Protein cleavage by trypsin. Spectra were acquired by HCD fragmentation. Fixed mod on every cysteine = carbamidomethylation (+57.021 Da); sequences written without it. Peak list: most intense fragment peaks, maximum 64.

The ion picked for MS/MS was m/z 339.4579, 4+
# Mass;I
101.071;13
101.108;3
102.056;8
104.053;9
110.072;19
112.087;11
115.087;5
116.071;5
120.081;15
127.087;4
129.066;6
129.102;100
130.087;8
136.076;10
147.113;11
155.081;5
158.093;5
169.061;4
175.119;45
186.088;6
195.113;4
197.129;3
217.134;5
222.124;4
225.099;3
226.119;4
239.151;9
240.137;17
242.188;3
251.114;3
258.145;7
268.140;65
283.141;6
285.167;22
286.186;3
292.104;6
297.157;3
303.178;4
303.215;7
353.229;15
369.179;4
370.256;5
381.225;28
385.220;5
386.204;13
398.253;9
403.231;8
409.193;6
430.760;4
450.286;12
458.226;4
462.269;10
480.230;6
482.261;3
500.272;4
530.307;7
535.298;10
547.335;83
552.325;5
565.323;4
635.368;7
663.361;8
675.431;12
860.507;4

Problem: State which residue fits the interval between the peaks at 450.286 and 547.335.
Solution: With a residue mass of 97.053, proline (P) matches the gap of 97.049.

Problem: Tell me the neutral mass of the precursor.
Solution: 1353.802 Da, calculated as (m/z − 1.00728) × 4.

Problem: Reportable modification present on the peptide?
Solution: Negative.

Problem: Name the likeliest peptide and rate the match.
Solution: QRLPGQKPFKR 0.99

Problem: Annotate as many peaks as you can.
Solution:
m/z 175.119: y1
m/z 303.215: y2
m/z 450.286: y3
m/z 547.335: y4
m/z 675.431: y5
m/z 860.507: y7
m/z 430.760: y7(2+)
m/z 285.167: b2
m/z 398.253: b3
m/z 552.325: b5
m/z 158.093: y1-NH3
m/z 286.186: y2-NH3
m/z 217.134: y3-NH3(2+)
m/z 530.307: y4-NH3
m/z 268.140: b2-NH3
m/z 381.225: b3-NH3
m/z 239.151: b4-H2O(2+)
m/z 535.298: b5-NH3
m/z 663.361: b6-NH3
m/z 101.071: a1
m/z 370.256: a3
m/z 127.087: internal-PG-CO
m/z 155.081: internal-PG
m/z 186.088: internal-GQ
m/z 283.141: internal-PGQ
m/z 101.108: immonium K
m/z 112.087: immonium R-NH3
m/z 120.081: immonium F